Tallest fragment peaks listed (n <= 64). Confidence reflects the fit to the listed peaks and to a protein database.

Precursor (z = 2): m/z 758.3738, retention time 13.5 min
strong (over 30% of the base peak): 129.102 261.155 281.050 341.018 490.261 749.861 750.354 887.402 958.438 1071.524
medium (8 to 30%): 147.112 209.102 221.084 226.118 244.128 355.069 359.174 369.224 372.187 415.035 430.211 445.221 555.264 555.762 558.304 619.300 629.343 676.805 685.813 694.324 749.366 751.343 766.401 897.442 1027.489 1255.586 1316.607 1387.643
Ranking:
- KANMLAHMETQNK | 99%
Theoretical neutral mass: 1514.7334 Da; Error: -0.2 ppm; Bond coverage: 10 of 12; Species: Escherichia coli; Measured neutral mass: 1514.733 Da; Stretches of unproven order: N3-M4, T10-Q11
Fragment ions: 129.102 is y1-H2O | 147.112 is y1 | 209.102 is internal AH | 244.128 is y2-NH3 | 261.155 is y2 | 359.174 is internal NML | 372.187 is y3-NH3 | 430.211 is internal ANML | 445.221 is b4 | 490.261 is y4 | 555.264 is b10-H2O(2+) | 555.762 is b10-H2O(2+) M+1 | 558.304 is b5 | 619.300 is y5 | 629.343 is b6 | 676.805 is b12-NH3(2+) | 685.813 is y12-NH3(2+) | 694.324 is y12(2+) | 749.366 is parent-H2O(2+) | 749.861 is parent-NH3(2+) | 766.401 is b7 | 887.402 is y7 | 897.442 is b8 | 958.438 is y8 | 1071.524 is y9 | 1255.586 is b11 | 1316.607 is y11 | 1387.643 is y12

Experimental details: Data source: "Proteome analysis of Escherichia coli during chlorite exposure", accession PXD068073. Sample origin: Escherichia coli. Escherichia coli Spy chaperone was purified and analysed by mass spectrometry for methionine oxidation. Purified Spy was left untreated, oxidised in vitro with H2O2, or oxidised and then treated with MsrP. The design tests whether MsrP reduces Spy methionine sulfoxide. Proteolytic enzyme: trypsin. Acquisition instrument: Orbitrap Astral.